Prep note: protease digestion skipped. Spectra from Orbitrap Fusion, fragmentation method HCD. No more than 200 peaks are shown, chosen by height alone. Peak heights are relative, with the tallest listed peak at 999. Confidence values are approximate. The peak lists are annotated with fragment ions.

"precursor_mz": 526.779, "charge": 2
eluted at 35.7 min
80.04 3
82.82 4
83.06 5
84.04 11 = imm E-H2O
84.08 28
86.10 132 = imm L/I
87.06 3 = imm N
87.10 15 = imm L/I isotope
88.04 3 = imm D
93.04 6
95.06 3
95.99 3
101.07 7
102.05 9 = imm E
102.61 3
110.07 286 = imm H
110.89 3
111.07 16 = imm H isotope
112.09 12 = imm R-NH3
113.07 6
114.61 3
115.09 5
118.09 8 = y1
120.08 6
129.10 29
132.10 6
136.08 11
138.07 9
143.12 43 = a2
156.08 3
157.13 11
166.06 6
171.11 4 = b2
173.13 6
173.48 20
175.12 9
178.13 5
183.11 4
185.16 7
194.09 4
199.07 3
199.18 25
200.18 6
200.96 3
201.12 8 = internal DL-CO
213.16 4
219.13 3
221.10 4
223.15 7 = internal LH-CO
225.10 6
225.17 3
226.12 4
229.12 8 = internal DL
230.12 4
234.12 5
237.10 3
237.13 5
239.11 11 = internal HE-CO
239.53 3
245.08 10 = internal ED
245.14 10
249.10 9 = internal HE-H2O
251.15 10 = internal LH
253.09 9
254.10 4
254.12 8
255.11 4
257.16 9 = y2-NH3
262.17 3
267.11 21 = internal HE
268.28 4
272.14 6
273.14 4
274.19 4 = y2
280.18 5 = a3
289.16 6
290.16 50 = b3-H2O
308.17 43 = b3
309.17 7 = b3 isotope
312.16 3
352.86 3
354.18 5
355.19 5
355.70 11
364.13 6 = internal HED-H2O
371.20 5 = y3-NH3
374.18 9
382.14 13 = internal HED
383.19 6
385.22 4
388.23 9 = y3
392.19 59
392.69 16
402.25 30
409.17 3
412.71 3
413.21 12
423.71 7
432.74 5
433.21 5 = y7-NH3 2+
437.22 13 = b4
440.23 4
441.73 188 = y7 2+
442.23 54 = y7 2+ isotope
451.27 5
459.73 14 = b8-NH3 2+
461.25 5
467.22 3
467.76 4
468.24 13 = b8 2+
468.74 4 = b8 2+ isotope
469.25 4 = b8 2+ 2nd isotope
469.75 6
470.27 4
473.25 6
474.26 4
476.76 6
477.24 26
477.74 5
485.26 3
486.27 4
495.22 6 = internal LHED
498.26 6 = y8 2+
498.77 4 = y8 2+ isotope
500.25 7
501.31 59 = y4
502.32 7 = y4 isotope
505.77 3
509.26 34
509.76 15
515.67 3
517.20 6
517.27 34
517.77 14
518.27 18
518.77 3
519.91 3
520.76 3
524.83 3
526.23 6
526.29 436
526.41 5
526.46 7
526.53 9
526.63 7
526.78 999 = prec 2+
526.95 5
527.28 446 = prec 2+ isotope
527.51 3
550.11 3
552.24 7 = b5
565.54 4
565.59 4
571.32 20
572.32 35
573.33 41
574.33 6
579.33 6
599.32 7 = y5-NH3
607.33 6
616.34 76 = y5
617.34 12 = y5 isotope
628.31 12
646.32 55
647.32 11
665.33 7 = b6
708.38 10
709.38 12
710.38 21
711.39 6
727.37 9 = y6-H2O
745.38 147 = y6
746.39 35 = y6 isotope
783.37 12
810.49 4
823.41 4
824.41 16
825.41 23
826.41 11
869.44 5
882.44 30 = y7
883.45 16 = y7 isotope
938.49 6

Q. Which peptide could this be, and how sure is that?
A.
#1 GLHEDLNRV, 99%